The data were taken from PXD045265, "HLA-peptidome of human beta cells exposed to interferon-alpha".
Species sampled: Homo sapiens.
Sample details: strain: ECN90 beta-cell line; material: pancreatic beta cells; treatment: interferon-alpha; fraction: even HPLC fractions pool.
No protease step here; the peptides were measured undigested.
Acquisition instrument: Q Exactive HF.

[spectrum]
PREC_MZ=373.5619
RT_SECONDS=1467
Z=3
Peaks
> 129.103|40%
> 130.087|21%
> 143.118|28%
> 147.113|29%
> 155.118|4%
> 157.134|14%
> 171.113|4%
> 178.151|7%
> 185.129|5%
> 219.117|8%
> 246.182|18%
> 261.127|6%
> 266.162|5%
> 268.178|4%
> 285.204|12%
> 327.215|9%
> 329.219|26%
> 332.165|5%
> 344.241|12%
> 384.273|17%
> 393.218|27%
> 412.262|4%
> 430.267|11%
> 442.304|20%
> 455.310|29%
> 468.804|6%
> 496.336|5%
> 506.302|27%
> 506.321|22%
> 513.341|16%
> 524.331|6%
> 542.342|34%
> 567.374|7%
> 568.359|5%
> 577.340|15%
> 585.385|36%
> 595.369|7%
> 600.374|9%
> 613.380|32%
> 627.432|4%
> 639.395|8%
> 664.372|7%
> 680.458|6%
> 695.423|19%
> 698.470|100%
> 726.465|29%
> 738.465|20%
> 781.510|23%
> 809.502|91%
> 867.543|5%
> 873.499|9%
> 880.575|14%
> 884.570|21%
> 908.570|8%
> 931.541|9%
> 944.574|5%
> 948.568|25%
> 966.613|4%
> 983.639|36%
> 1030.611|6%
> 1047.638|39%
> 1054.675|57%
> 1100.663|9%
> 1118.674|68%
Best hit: AVRKSAIM(ox)VK - very strong
Modifications: oxidation on M8; Protein's organism: Homo sapiens; Measured neutral mass: 1117.664 Da; Residues whose order the peaks leave open: none
Assigned peaks: 698.470 (a7+); 809.502 (b8-CH4SO+); 1118.674 (prec+); 129.103 (y1-H2O+); 1047.638 (y9+); 983.639 (y9-CH4SO+); 585.385 (a6+); 542.342 (b5+); 613.380 (b6+); 147.113 (y1+); 455.310 (b4+); 726.465 (b7+); 143.118 (a2+); 393.218 (y3+); 506.302 (y4+); 329.219 (y3-CH4SO+); 948.568 (y8+); 884.570 (y8-CH4SO+); 130.087 (y1-NH3+); 442.304 (y4-CH4SO+); 246.182 (y2+); 384.273 (internal-VRK); 513.341 (y5-CH4SO+); 577.340 (y5+); 327.215 (b3+); 600.374 (y6-CH4SO+); 931.541 (y8-NH3+); 873.499 (b8+); 908.570 (b9-CH4SO+); 595.369 (b6-H2O+); 664.372 (y6+); 1030.611 (y9-NH3+); 332.165 (internal-AIM(ox)); 171.113 (b2+)